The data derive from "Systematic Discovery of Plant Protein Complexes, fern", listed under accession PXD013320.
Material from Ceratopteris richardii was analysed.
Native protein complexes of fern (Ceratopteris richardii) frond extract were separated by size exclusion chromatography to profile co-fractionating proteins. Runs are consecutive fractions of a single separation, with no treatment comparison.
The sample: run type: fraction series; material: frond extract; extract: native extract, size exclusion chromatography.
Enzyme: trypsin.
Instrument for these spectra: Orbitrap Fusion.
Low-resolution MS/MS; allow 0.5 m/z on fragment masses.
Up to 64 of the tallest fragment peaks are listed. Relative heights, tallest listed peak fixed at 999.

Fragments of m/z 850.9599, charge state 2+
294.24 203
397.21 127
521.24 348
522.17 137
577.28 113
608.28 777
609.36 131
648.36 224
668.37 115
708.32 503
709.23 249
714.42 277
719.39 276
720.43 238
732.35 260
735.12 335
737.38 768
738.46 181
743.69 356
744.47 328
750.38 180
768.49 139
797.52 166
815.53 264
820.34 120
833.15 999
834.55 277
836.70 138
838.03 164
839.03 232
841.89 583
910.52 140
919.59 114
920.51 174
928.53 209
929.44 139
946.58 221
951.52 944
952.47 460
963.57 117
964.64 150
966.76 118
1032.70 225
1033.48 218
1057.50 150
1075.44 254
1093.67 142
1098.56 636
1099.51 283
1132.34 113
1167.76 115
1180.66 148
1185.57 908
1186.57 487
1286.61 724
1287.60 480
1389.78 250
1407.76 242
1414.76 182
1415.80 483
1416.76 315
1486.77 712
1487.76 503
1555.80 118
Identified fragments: {"y2 +FK": 294.24, "y5 +GGI": 521.24, "y6 +S": 608.28, "y7 +E": 737.38, "y9 +TL": 951.52, "y10 +F": 1098.56, "y11 +S": 1185.57, "y12 +T": 1286.61, "y14 +SL": 1486.77, "y14++": 743.69, "b7": 750.38, "b9 +TL": 964.64, "b10 +E": 1093.67, "b11 +S": 1180.66, "b14 +GGI": 1407.76, "y7-H2O": 719.39, "b4-H2O": 397.21, "b7-H2O": 732.35, "b9-H2O": 946.58, "b10-H2O": 1075.44, "b14-H2O": 1389.78, "p-H2O++": 841.89, "y5 isotope": 522.17, "y6 isotope": 609.36, "y7 isotope": 738.46, "y9 isotope": 952.47, "y10 isotope": 1099.51, "y11 isotope": 1186.57, "y12 isotope": 1287.60, "y14 isotope": 1487.76}
Candidate sequences:
- TISLTSFTLESGGIFK (near certain)
Molecular formula: C78H125N17O25; Calculated monoisotopic mass: 1699.9033 Da; Explained intensity: 60%; Cleavages seen: 9 of 15; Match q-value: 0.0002; Species: Ceratopteris richardii; Order not shown by the fragments: T1-I2, S3-L4, T8-L9, G12-I14, F15-K16